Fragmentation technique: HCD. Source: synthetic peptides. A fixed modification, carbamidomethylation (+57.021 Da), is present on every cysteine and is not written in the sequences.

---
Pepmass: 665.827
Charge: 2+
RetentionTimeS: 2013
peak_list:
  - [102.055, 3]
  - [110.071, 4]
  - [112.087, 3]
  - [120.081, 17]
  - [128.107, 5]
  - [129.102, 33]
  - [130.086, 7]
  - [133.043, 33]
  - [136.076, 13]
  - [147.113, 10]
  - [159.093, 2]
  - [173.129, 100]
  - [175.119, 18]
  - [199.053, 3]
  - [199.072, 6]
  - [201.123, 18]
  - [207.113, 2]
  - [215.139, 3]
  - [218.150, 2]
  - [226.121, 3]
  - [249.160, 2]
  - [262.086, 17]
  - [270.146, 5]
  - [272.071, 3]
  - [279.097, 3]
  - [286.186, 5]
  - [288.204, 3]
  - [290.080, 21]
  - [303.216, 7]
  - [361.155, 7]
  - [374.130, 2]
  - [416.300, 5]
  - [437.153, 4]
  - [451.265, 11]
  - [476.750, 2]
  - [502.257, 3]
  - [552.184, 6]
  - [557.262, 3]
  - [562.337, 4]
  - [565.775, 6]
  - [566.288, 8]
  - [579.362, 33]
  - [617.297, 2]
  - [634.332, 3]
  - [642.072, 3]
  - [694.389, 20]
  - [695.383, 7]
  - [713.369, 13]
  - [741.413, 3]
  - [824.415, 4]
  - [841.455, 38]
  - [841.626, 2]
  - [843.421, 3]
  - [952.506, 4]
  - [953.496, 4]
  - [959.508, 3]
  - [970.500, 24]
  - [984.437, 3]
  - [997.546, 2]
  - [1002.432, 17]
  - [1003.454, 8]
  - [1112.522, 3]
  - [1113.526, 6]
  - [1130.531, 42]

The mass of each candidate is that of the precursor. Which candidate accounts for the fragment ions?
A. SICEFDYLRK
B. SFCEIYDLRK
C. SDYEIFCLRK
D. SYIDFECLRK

A, sequence SICEFDYLRK.

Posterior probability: 99%
Fragment ions:
* 102.06 = imm. E
* 112.09 = imm. R-NH3
* 120.08 = imm. F
* 129.10 = y1-H2O
* 130.09 = y1-NH3
* 133.04 = imm. C(cam)
* 136.08 = imm. Y
* 147.11 = y1
* 173.13 = a2
* 201.12 = b2
* 262.09 = int CE-CO
* 272.07 = int CE-H2O
* 279.10 = int DY
* 286.19 = y2-NH3
* 290.08 = int CE
* 303.22 = y2
* 361.16 = b3
* 416.30 = y3
* 476.75 = y7-H2O++
* 562.34 = y4-NH3
* 565.78 = y8++
* 579.36 = y4
* 694.39 = y5
* 841.46 = y6
* 970.50 = y7
* 1112.52 = y8-H2O
* 1130.53 = y8